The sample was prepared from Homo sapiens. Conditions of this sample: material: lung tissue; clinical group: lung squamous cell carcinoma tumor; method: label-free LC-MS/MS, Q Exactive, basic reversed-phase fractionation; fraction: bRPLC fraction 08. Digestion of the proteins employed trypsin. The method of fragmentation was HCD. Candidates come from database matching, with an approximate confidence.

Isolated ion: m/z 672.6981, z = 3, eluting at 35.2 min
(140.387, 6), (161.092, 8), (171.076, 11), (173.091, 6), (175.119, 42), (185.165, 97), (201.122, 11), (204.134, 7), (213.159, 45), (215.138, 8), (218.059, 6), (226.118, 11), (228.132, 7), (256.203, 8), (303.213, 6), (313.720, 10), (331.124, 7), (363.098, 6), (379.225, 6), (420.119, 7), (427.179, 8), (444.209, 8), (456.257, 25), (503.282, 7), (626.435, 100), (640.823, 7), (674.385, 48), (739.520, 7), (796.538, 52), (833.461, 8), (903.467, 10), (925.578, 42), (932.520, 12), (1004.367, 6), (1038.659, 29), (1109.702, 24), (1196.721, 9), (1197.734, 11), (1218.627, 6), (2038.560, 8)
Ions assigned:
mz,ion
175.119,y1
303.213,y2
626.435,y5
313.720,y5 2+
739.520,y6
796.538,y7
925.578,y8
1038.659,y9
1109.702,y10
1196.721,y11
213.159,b2
185.165,a2
215.138,int. LT
218.059,int. GC(cam)
363.098,int. C(cam)DS
420.119,int. SGC(cam)D
1197.734,y11 isotope
Match: VLTSGC(cam)DSSALEGLPLIKR
Certainty: near certain, 99%
Next best: none found
PTMs: carbamidomethylation on C6
Molecular formula: C86H150N24O29S
Calculated monoisotopic mass: 2015.0721 Da
Intensity explained: 67%
Bond coverage: 10 of 18
Protein: Copper homeostasis protein cutC homolog (CUTC, Q9NTM9)